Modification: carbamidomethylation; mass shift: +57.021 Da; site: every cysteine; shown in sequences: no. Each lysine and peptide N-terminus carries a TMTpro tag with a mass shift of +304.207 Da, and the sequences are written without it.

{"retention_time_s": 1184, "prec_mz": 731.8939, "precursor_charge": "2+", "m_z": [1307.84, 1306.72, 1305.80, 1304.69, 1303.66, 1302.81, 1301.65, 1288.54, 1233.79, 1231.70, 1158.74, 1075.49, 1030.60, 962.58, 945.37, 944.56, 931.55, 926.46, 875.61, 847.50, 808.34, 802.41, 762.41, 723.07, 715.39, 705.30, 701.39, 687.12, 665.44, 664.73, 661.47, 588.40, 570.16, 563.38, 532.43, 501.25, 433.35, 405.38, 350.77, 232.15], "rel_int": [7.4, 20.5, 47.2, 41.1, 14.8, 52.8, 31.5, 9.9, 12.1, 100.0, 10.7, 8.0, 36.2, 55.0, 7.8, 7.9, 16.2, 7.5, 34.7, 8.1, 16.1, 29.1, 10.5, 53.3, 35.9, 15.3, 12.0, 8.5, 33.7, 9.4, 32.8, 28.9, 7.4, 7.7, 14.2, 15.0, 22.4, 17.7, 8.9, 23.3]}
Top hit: QVETISPGDGR 99%
PTMs: only the fixed ones
Molecular formula: C55[13C]7H104N16[15N]2O22
Calculated mass: 1461.7748 Da
Precursor error: -1.1 ppm
Bonds covered: 7 of 10
Protein's organism: Homo sapiens
Precursor neutral mass: 1461.773 Da
Order not fixed by the main ion series: P7-D9, G10-R11
Annotated peaks: 232.15 is y2 | 405.38 is a1 | 433.35 is b1 | 501.25 is y5 | 532.43 is b2 | 588.40 is y6 | 661.47 is b3 | 701.39 is y7 | 723.07 is parent-H2O^2 | 762.41 is b4 | 802.41 is y8 | 875.61 is b5 | 931.55 is y9 | 944.56 is b6-H2O | 962.58 is b6 | 1030.60 is y10 | 1231.70 is b9

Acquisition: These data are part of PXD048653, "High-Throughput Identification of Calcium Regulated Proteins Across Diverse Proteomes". Taxonomy: Homo sapiens. Proteome integral solubility alteration (PISA) thermal stability assays were used to find proteins whose thermostability changes with calcium, across human cell lysate, yeast lysate and mouse mitochondria. In these runs, HEK293T lysates treated with EGTA, calcium, magnesium or calcium plus magnesium were heated over a 42-62 °C gradient, and the soluble fractions were TMTpro-multiplexed and fractionated. Conditions of this sample: strain: HEK293T; material: cell lysate, soluble fraction after heating; treatment: thermal gradient 42-62 °C (PISA); fraction: 3. Protease used: trypsin. Fragmentation by CID; spectra measured on Orbitrap Eclipse. The fragment scans are low resolution (about ±0.5 m/z).